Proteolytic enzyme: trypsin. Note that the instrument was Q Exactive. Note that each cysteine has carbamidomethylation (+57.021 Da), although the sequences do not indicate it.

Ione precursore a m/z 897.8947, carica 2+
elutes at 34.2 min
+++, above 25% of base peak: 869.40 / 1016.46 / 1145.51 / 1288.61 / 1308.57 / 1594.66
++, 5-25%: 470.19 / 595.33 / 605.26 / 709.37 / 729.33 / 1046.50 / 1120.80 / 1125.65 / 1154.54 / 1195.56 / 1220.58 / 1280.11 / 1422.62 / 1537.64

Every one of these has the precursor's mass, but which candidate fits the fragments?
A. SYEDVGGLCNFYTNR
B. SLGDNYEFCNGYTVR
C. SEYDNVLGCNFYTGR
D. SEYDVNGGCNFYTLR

B fits best.

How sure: 0.99
Labelled peaks:
470.19 → b5-NH3
595.33 → y5
709.37 → y6
869.40 → y7
1016.46 → y8
1145.51 → y9
1308.57 → y10
1422.62 → y11
1537.64 → y12
1594.66 → y13